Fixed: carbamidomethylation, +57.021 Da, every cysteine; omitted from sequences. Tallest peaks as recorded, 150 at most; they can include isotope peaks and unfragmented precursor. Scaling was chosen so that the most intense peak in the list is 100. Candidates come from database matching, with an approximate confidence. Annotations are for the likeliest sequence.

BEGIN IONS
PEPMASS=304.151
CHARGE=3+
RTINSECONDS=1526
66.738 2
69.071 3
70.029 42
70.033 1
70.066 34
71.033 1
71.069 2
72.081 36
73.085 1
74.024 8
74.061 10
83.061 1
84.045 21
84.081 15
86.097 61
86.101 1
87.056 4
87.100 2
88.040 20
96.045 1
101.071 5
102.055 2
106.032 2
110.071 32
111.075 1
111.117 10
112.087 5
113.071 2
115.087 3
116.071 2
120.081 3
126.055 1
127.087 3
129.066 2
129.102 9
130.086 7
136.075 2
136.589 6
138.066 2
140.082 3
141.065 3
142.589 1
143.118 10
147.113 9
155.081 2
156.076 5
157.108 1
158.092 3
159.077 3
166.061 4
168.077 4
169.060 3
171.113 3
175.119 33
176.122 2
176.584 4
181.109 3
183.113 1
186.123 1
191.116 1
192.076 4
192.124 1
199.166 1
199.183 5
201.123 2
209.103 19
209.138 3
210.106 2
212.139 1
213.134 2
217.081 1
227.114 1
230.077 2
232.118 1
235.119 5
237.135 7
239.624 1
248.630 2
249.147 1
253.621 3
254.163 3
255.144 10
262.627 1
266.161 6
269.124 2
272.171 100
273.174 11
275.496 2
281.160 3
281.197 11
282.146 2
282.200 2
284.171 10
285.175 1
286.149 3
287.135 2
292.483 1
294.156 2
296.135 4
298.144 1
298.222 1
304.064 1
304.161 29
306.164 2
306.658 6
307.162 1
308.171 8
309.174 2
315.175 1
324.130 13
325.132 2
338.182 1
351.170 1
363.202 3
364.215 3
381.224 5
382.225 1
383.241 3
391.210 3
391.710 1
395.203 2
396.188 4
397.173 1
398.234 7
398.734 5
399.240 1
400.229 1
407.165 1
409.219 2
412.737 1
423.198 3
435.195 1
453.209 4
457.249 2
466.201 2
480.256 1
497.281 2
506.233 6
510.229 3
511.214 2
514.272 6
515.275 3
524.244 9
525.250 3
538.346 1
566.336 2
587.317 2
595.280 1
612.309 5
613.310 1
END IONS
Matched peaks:
272.171: y2
72.081: V immonium
70.066: P immonium
175.119: y1
110.071: H immonium
88.040: a1
209.103: int. AH
324.130: b3
273.174: y2 iso1
255.144: y2-NH3
74.061: T immonium
524.244: b5
308.171: int. AHV
237.135: int. HV
506.233: b5-H2O
136.589: y2^2
112.087: R-NH3 immonium
296.135: a3
453.209: int. HVTD
253.621: b5-H2O^2
158.092: y1-NH3
169.060: b2-H2O
159.077: a2
209.138: int. HV-CO
181.109: int. AH-CO
423.198: b4
254.163: y2-H2O
525.250: b5 iso1
587.317: y5
395.203: a4
201.123: int. VT
409.219: int. AHVT
71.069: P immonium iso1
210.106: int. AH iso1
176.122: y1 iso1
325.132: b3 iso1
309.174: int. AHV iso1
298.144: parent-H2O^3
157.108: y1-H2O
73.085: V immonium iso1
262.627: b5^2
111.075: H immonium iso1
217.081: int. TD
183.113: int. VT-H2O
338.182: int. HVT
What it could be: {"N[Deamidated]AHVTDPR": "90%"}
PTMs: deamidation on N1
Formula: C37H59N13O14
Theoretical neutral mass: 909.4304 Da
Matched intensity: 48%
Source protein: NADH dehydrogenase [ubiquinone] 1 alpha subcomplex subunit 6 (Ndufa6, Q9CQZ5)
Residues: 73-80
Organism: Mus musculus
Neutral mass: 909.431 Da
Order taken from the database: N1-H3

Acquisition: The biological material was derived from Mus musculus. Sample details: genotype: wild type. The protease used was trypsin. Setup: Q Exactive Plus, HCD.